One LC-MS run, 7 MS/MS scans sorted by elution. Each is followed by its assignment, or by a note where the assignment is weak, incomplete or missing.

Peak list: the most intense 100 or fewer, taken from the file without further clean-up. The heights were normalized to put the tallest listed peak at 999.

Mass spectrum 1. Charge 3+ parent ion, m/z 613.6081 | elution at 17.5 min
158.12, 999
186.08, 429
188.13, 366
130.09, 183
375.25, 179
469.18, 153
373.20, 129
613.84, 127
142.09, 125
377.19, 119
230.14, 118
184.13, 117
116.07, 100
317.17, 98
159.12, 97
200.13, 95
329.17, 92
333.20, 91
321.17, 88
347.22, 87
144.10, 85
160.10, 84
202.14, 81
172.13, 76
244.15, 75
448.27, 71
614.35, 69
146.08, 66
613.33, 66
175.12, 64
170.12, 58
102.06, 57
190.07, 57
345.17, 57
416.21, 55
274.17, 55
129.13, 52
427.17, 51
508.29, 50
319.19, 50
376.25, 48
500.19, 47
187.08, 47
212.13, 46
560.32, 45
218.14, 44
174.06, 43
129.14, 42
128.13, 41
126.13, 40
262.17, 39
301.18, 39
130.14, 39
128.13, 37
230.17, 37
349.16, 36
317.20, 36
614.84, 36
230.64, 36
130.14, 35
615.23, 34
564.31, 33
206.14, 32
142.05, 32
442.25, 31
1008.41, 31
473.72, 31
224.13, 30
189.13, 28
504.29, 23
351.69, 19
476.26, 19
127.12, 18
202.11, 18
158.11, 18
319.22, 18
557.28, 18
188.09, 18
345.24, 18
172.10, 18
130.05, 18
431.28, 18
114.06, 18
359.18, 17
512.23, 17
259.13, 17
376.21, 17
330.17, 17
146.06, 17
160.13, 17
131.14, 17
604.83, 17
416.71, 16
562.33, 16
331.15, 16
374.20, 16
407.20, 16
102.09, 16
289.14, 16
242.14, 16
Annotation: 175.12 (y1 +R); 230.14 (y3(2+) +RQ); 351.69 (y5(2+) +QD); 416.21 (y6(2+) +E); 473.72 (y7(2+) +D); 317.20 (b1 +[TMT6plex]-S); 1008.41 (b6); 442.25 (y3-NH3); 557.28 (y4-NH3); 407.20 (y6-H2O(2+)); 102.06 (immonium E); 230.17 (cleaved tag); 126.13 (tag reporter); 127.12 (tag reporter); 128.13 (tag reporter); 128.13 (tag reporter); 129.13 (tag reporter); 129.14 (tag reporter); 130.14 (tag reporter); 130.14 (tag reporter); 131.14 (tag reporter); 230.64 (y3(2+) M+1); 416.71 (y6(2+) M+1)
Top candidate: [TMT6plex]-SNW[Dioxidation]EDDEQDRQR, 0.35
Neutral mass: 1837.802 Da

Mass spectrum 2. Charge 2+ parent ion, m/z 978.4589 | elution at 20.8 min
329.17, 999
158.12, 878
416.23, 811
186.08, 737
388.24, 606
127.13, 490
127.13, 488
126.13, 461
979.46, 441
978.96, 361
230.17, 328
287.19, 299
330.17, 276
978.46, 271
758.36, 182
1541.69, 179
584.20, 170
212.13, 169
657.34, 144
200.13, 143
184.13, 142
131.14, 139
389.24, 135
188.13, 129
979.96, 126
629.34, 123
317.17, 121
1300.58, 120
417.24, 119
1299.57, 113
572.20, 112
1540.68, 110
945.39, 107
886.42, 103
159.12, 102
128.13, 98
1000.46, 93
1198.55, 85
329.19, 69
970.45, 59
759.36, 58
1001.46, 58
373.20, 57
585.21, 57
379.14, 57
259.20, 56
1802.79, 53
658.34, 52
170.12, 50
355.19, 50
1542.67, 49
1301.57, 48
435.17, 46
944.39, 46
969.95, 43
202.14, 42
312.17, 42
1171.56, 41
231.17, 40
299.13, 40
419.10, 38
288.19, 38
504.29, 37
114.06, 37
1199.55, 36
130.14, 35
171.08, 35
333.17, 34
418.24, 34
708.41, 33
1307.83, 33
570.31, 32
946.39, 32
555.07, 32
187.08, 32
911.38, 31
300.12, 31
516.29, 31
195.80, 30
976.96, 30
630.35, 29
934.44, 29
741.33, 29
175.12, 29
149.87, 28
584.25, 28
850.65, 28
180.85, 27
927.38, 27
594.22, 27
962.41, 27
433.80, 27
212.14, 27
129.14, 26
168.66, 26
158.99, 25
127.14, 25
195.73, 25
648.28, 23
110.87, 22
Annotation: 175.12 (y1 +R); 329.19 (y3 +GP); 758.36 (y7); 886.42 (y9 +GA); 1000.46 (y10 +N); 1299.57 (y13 +P[Oxidation]GE); 1540.68 (y16 +PGS); 287.19 (b1 +[TMT6plex]-G); 416.23 (b2 +E); 570.31 (b4 +PG); 657.34 (b5 +S); 1198.55 (b11); 312.17 (y3-NH3); 741.33 (y7-NH3); 259.20 (a1); 388.24 (a2); 629.34 (a5); 969.95 (prec-NH3(2+)); 978.46 (prec(2+)); 299.13 (int. P[Oxidation]GQ); 300.12 (int. P[Oxidation]GE); 584.25 (int. P[Oxidation]GQMGP); 230.17 (cleaved tag); 126.13 (tag reporter); 127.13 (tag reporter); 127.13 (tag reporter); 127.14 (tag reporter); 128.13 (tag reporter); 129.14 (tag reporter); 130.14 (tag reporter); 131.14 (tag reporter); 231.17 (cleaved tag M+1); 288.19 (b1 M+1); 389.24 (a2 M+1); 417.24 (b2 M+1); 418.24 (b2 M+2); 630.35 (a5 M+1); 658.34 (b5 M+1); 759.36 (y7 M+1); 970.45 (prec-NH3(2+) M+1); 978.96 (prec(2+) M+1); 979.46 (prec(2+) M+2); 979.96 (prec(2+) M+3); 1001.46 (y10 M+1); 1199.55 (b11 M+1); 1300.58 (y13 M+1); 1541.69 (y16 M+1)
Top candidate: [TMT6plex]-GEPGSP[Oxidation]GENGAP[Oxidation]GQMGPR, 0.50; alternatively [TMT6plex]-GEPGSP[Oxidation]GENGAPGQM[Oxidation]GPR, 0.20
Localization is not certain.
Neutral mass: 1954.903 Da

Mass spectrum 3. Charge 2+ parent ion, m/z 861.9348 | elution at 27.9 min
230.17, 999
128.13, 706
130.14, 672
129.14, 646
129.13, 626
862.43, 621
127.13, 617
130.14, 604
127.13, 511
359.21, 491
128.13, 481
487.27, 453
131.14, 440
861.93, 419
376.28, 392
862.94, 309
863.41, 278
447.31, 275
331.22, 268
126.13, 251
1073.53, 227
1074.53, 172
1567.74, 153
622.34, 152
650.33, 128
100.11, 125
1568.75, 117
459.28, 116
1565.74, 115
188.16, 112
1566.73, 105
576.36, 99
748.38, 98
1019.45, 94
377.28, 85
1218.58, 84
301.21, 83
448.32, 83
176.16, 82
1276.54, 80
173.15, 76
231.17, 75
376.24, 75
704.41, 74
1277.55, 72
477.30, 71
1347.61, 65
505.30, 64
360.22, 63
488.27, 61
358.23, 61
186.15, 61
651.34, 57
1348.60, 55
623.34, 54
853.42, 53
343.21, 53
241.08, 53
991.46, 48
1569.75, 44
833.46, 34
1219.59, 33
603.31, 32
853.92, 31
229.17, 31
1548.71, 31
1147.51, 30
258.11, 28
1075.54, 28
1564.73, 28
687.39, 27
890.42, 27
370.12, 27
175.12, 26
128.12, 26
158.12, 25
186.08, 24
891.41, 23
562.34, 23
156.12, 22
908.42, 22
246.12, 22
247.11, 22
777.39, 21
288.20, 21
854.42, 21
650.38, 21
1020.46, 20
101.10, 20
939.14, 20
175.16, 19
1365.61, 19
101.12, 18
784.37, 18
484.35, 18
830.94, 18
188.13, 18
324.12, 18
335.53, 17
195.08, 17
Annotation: 376.28 (y1 +K[TMT6plex]); 447.31 (y2 +A); 576.36 (y3 +E); 704.41 (y4 +Q); 833.46 (y5 +E); 1073.53 (y7 +E[Dehydrated]E); 359.21 (b1 +[TMT6plex]-E); 487.27 (b2 +Q); 650.33 (b3 +Y); 890.42 (b5 +E[Dehydrated]E); 1019.45 (b6 +E); 1147.51 (b7 +Q); 1276.54 (b8 +E); 687.39 (y4-NH3); 1218.58 (y8-H2O); 331.22 (a1); 459.28 (a2); 622.34 (a3); 991.46 (a6); 853.42 (prec-NH3(2+)); 861.93 (prec(2+)); 241.08 (int. E[Dehydrated]E); 258.11 (int. EQ); 370.12 (int. E[Dehydrated]EE); 230.17 (cleaved tag); 126.13 (tag reporter); 127.13 (tag reporter); 127.13 (tag reporter); 128.12 (tag reporter); 128.13 (tag reporter); 128.13 (tag reporter); 129.13 (tag reporter); 129.14 (tag reporter); 130.14 (tag reporter); 130.14 (tag reporter); 131.14 (tag reporter); 231.17 (cleaved tag M+1); 360.22 (b1 M+1); 377.28 (y1 M+1); 448.32 (y2 M+1); 488.27 (b2 M+1); 623.34 (a3 M+1); 651.34 (b3 M+1); 853.92 (prec-NH3(2+) M+1); 854.42 (prec-NH3(2+) M+2); 862.43 (prec(2+) M+1); 862.94 (prec(2+) M+2); 1020.46 (b6 M+1); 1074.53 (y7 M+1); 1075.54 (y7 M+2); 1219.59 (y8-H2O M+1); 1277.55 (b8 M+1)
Top candidate: [TMT6plex]-EQYE[Dehydrated]EEQEAK[TMT6plex], 0.35; alternatively [TMT6plex]-EQYEE[Dehydrated]EQEAK[TMT6plex], 0.35; alternatively [TMT6plex]-EQYEEE[Dehydrated]QEAK[TMT6plex], 0.20
Localization is not certain.
Neutral mass: 1721.855 Da

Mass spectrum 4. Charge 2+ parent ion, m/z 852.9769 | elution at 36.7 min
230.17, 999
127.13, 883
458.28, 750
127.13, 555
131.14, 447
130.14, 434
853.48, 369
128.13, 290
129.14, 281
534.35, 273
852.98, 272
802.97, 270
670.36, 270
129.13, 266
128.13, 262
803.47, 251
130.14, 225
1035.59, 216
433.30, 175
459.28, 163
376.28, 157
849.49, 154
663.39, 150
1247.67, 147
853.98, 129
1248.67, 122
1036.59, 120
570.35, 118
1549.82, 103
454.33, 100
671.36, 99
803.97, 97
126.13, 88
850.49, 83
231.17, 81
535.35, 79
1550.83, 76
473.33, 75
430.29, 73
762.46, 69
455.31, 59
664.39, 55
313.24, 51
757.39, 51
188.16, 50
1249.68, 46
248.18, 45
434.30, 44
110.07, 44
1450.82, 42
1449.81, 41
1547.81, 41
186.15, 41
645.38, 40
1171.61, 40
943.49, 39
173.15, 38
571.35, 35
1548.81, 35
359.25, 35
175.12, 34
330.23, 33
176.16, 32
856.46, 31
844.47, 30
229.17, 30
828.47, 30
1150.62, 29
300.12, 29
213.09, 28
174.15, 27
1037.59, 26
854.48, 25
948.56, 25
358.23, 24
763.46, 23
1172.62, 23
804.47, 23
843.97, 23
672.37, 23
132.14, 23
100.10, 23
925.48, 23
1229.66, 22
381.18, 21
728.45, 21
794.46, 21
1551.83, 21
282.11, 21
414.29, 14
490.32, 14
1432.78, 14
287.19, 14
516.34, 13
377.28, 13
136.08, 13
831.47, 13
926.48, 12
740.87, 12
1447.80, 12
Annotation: 376.28 (y1 +K[TMT6plex]); 433.30 (y2 +G); 534.35 (y3 +T); 663.39 (y4 +E); 762.46 (y5 +V); 849.49 (y6 +S); 948.56 (y7 +V); 1035.59 (y8 +S); 1150.62 (y9 +D); 1247.67 (y10 +P); 458.28 (b1 +[TMT6plex]-K[Succinyl]); 670.36 (b3 +PD); 757.39 (b4 +S); 856.46 (b5 +V); 943.49 (b6 +S); 1171.61 (b8 +VE); 359.25 (y1-NH3); 516.34 (y3-H2O); 645.38 (y4-H2O); 831.47 (y6-H2O); 1229.66 (y10-H2O); 925.48 (b6-H2O); 430.29 (a1); 828.47 (a5); 843.97 (prec-H2O(2+)); 852.98 (prec(2+)); 213.09 (int. PD); 282.11 (int. PDS-H2O); 300.12 (int. PDS); 230.17 (cleaved tag); 126.13 (tag reporter); 127.13 (tag reporter); 127.13 (tag reporter); 128.13 (tag reporter); 128.13 (tag reporter); 129.13 (tag reporter); 129.14 (tag reporter); 130.14 (tag reporter); 130.14 (tag reporter); 131.14 (tag reporter); 132.14 (tag reporter M+1); 231.17 (cleaved tag M+1); 377.28 (y1 M+1); 434.30 (y2 M+1); 459.28 (b1 M+1); 535.35 (y3 M+1); 664.39 (y4 M+1); 671.36 (b3 M+1); 672.37 (b3 M+2); 763.46 (y5 M+1); 844.47 (prec-H2O(2+) M+1); 850.49 (y6 M+1); 853.48 (prec(2+) M+1); 853.98 (prec(2+) M+2); 854.48 (prec(2+) M+3); 926.48 (b6-H2O M+1); 1036.59 (y8 M+1); 1037.59 (y8 M+2); 1172.62 (b8 M+1); 1248.67 (y10 M+1); 1249.68 (y10 M+2)
Top candidate: [TMT6plex]-K[Succinyl]PDSVSVETGK[TMT6plex], 0.90
Elemental formula: C68[13C]8H127N15[15N]2O26
Calculated mass: 1703.9347 Da
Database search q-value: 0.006
Neutral mass: 1703.939 Da

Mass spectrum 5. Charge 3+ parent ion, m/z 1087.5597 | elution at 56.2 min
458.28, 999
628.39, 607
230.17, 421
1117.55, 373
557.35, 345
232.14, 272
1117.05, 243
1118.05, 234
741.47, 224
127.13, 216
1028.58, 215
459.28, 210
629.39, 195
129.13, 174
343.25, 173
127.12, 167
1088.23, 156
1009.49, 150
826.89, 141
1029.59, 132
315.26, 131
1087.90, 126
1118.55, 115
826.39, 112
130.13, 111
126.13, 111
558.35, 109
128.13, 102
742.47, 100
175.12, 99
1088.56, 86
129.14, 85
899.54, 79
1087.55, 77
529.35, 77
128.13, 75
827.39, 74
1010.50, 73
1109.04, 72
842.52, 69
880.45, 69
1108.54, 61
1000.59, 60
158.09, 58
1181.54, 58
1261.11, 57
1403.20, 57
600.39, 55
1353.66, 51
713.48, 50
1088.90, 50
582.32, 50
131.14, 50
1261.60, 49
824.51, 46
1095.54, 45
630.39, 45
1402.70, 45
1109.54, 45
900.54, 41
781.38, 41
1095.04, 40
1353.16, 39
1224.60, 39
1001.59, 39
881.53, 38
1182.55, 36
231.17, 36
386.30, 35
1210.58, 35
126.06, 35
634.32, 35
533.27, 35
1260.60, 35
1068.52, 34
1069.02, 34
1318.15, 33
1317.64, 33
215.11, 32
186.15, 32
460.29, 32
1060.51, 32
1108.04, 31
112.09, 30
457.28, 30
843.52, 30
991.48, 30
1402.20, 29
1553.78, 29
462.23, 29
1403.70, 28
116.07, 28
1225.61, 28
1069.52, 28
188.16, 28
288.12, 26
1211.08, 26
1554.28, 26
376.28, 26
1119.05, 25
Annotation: 175.12 (y1 +R); 232.14 (y2 +G); 462.23 (y4 +TE); 533.27 (y5 +A); 634.32 (y6 +T); 781.38 (y7 +F); 880.45 (y8 +V); 1009.49 (y9 +E); 1181.54 (y11 +GD); 1068.52 (y19(2+)); 1117.05 (y20(2+) +P); 1260.60 (y23(2+) +TGE); 1402.20 (y26(2+) +VAI); 343.25 (b1 +[TMT6plex]-L); 458.28 (b2 +D); 557.35 (b3 +V); 628.39 (b4 +A); 741.47 (b5 +I); 842.52 (b6 +T); 899.54 (b7 +G); 1028.58 (b8 +E); 158.09 (y1-NH3); 215.11 (y2-NH3); 991.48 (y9-H2O); 826.39 (y14-NH3(2+)); 1108.04 (y20-H2O(2+)); 1108.54 (y20-NH3(2+)); 824.51 (b6-H2O); 881.53 (b7-H2O); 315.26 (a1); 529.35 (a3); 600.39 (a4); 713.48 (a5); 1000.59 (a8); 1087.55 (prec(3+)); 288.12 (int. TGE); 112.09 (immonium R-NH3); 230.17 (cleaved tag); 126.13 (tag reporter); 127.12 (tag reporter); 127.13 (tag reporter); 128.13 (tag reporter); 128.13 (tag reporter); 129.13 (tag reporter); 129.14 (tag reporter); 130.13 (tag reporter); 131.14 (tag reporter); 231.17 (cleaved tag M+1); 459.28 (b2 M+1); 460.29 (b2 M+2); 558.35 (b3 M+1); 629.39 (b4 M+1); 630.39 (b4 M+2); 742.47 (b5 M+1); 826.89 (y14-NH3(2+) M+1); 827.39 (y14-NH3(2+) M+2); 843.52 (b6 M+1); 900.54 (b7 M+1); 1001.59 (a8 M+1); 1010.50 (y9 M+1); 1029.59 (b8 M+1); 1069.02 (y19(2+) M+1); 1069.52 (y19(2+) M+2); 1087.90 (prec(3+) M+1); 1088.23 (prec(3+) M+2); 1088.56 (prec(3+) M+3); 1109.04 (y20-NH3(2+) M+1); 1109.54 (y20-NH3(2+) M+2); 1117.55 (y20(2+) M+1); 1118.05 (y20(2+) M+2); 1118.55 (y20(2+) M+3); 1182.55 (y11 M+1); 1261.11 (y23(2+) M+1); 1261.60 (y23(2+) M+2); 1402.70 (y26(2+) M+1); 1403.20 (y26(2+) M+2); 1403.70 (y26(2+) M+3)
Top candidate: [TMT6plex]-LDVAITGEPPPTATW[Dioxidation]LRGDEVFTATEGR, 0.80
Neutral mass: 3259.657 Da

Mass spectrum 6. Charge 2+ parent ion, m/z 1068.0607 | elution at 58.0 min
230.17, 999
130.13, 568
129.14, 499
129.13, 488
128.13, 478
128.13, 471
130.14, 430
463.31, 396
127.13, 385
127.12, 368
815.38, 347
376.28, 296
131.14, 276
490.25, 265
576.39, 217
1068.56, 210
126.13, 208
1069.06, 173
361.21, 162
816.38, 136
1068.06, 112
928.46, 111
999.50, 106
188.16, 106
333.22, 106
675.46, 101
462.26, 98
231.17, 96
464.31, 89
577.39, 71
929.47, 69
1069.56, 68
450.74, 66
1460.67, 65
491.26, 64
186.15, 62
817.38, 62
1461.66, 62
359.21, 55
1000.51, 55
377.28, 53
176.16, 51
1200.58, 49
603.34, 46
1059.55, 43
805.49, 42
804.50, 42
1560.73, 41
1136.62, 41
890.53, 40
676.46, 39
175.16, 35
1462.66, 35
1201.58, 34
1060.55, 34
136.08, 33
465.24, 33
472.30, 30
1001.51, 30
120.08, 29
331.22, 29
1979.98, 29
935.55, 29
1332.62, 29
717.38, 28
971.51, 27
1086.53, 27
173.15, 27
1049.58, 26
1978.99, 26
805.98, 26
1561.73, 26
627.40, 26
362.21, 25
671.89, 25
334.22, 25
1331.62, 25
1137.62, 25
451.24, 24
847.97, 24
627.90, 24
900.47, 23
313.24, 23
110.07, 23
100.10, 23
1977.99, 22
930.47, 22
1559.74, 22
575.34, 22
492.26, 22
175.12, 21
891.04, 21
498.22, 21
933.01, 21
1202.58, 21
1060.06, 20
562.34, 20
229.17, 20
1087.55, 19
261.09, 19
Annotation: 376.28 (y1 +K[TMT6plex]); 463.31 (y2 +S); 576.39 (y3 +I); 675.46 (y4 +V); 804.50 (y5 +E); 935.55 (y6 +M); 1136.62 (y8 +SN); 361.21 (b1 +[TMT6plex]-M); 490.25 (b2 +E); 603.34 (b3 +I); 815.38 (b5 +D[Dehydrated]D); 928.46 (b6 +L); 999.50 (b7 +A); 1086.53 (b8 +S); 1200.58 (b9 +N); 1331.62 (b10 +M); 1460.67 (b11 +E); 1559.74 (b12 +V); 333.22 (a1); 462.26 (a2); 575.34 (a3); 900.47 (a6); 971.51 (a7); 1059.55 (prec-NH3(2+)); 1068.06 (prec(2+)); 261.09 (int. ME); 230.17 (cleaved tag); 126.13 (tag reporter); 127.12 (tag reporter); 127.13 (tag reporter); 128.13 (tag reporter); 128.13 (tag reporter); 129.13 (tag reporter); 129.14 (tag reporter); 130.13 (tag reporter); 130.14 (tag reporter); 131.14 (tag reporter); 231.17 (cleaved tag M+1); 334.22 (a1 M+1); 362.21 (b1 M+1); 377.28 (y1 M+1); 464.31 (y2 M+1); 491.26 (b2 M+1); 492.26 (b2 M+2); 577.39 (y3 M+1); 676.46 (y4 M+1); 816.38 (b5 M+1); 817.38 (b5 M+2); 929.47 (b6 M+1); 930.47 (b6 M+2); 1000.51 (b7 M+1); 1001.51 (b7 M+2); 1060.06 (prec-NH3(2+) M+1); 1060.55 (prec-NH3(2+) M+2); 1068.56 (prec(2+) M+1); 1069.06 (prec(2+) M+2); 1069.56 (prec(2+) M+3); 1137.62 (y8 M+1); 1201.58 (b9 M+1); 1202.58 (b9 M+2); 1332.62 (b10 M+1); 1461.66 (b11 M+1); 1462.66 (b11 M+2)
Top candidate: [TMT6plex]-MEID[Dehydrated]DLASNMEVISK[TMT6plex], 0.45; alternatively [TMT6plex]-MEIDD[Dehydrated]LASNMEVISK[TMT6plex], 0.45
Localization is not certain.
Neutral mass: 2134.107 Da

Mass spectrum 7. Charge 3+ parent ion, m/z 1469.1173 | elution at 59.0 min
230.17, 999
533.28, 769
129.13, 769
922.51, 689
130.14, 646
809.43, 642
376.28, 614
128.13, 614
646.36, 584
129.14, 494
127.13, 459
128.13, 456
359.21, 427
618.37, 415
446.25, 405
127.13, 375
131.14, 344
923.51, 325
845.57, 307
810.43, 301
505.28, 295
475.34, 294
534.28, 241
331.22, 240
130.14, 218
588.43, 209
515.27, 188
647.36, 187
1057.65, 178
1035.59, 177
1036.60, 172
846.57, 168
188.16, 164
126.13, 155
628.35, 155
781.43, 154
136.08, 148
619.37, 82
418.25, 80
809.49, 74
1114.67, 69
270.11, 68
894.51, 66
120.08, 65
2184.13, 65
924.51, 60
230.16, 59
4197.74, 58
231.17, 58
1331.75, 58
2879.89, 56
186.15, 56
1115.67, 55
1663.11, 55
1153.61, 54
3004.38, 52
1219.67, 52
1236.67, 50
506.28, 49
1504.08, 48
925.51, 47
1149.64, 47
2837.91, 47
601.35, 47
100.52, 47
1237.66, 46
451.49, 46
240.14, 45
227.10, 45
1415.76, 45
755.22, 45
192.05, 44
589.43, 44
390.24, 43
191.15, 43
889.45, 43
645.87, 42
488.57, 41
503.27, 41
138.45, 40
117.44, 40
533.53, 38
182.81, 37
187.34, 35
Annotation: 376.28 (y1 +K[TMT6plex]); 475.34 (y2 +V); 588.43 (y3 +L); 845.57 (y6 +GSL); 1057.65 (y8 +PD); 1114.67 (y9 +G); 359.21 (b1 +[TMT6plex]-E); 446.25 (b2 +S); 533.28 (b3 +S); 646.36 (b4 +I); 809.43 (b5 +Y); 922.51 (b6 +L); 1035.59 (b7 +I); 1149.64 (b9 +GG); 1236.67 (b10 +S); 515.27 (b3-H2O); 628.35 (b4-H2O); 1331.75 (b11-H2O); 331.22 (a1); 418.25 (a2); 505.28 (a3); 618.37 (a4); 781.43 (a5); 894.51 (a6); 227.10 (int. PE); 270.11 (int. GPD); 390.24 (int. IYL); 601.35 (int. DAGK[TMT6plex]); 120.08 (immonium F); 136.08 (immonium Y); 230.17 (cleaved tag); 126.13 (tag reporter); 127.13 (tag reporter); 127.13 (tag reporter); 128.13 (tag reporter); 128.13 (tag reporter); 129.13 (tag reporter); 129.14 (tag reporter); 130.14 (tag reporter); 130.14 (tag reporter); 131.14 (tag reporter); 231.17 (cleaved tag M+1); 506.28 (a3 M+1); 534.28 (b3 M+1); 589.43 (y3 M+1); 619.37 (a4 M+1); 647.36 (b4 M+1); 810.43 (b5 M+1); 846.57 (y6 M+1); 923.51 (b6 M+1); 924.51 (b6 M+2); 925.51 (b6 M+3); 1036.60 (b7 M+1); 1115.67 (y9 M+1)
Top candidate: [TMT6plex]-ESSIYLIGGSIPEEDAGK[TMT6plex]LYNTC[Carbamidomethyl]SVFGPDGSLLVK[TMT6plex] as its M+2 isotope, 0.85; alternatively [TMT6plex]-ESSIYLIGGSIPEEDAGK[TMT6plex]LYN[Deamidated]TC[Carbamidomethyl]SVFGPDGSLLVK[TMT6plex] as its M+1 isotope, 0.05
Deamidation and a 13C precursor both add about 1 Da.
Elemental formula: C189[13C]12H319N42[15N]3O62S
Calculated mass: 4402.3227 Da
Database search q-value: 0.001
Neutral mass: 4404.330 Da (M+2 peak)

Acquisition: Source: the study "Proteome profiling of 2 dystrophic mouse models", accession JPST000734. Source organism: Mus musculus. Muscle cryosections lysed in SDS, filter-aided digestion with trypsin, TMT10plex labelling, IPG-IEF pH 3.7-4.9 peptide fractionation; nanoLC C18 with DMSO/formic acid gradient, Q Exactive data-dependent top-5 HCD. Digestion of the proteins employed trypsin. Setup: Q Exactive, HCD.